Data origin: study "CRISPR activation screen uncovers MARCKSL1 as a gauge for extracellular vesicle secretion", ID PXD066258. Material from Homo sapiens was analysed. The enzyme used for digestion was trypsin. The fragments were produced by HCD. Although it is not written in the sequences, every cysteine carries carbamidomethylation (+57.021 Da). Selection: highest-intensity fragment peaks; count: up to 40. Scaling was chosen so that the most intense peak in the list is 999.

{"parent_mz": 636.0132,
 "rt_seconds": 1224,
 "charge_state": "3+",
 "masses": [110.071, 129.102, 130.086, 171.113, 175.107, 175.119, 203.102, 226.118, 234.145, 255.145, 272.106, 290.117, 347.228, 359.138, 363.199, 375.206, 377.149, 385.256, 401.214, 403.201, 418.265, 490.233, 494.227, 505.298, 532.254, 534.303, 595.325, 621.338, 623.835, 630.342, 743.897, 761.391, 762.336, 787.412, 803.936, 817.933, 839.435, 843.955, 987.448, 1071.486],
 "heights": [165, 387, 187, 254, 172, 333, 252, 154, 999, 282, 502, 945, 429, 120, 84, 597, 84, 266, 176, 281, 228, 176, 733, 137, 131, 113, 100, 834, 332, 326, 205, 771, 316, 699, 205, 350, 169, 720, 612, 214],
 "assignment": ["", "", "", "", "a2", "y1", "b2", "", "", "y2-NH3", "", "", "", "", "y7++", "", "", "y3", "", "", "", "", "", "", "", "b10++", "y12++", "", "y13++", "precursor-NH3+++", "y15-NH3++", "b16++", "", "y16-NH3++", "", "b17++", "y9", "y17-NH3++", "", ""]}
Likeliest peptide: TTLSTRGPPRGGPGGELPR (0.90)
Precursor mass error: -0.1 ppm; Matched intensity: 37%; Bonds covered: 8 of 18; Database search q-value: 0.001; Protein: Eukaryotic translation initiation factor 4 gamma 1 (EIF4G1, Q04637); Location: 676-694; Precursor neutral mass: 1905.018 Da; Order not shown by the fragments: L3-R6, P8-R10, P13-E16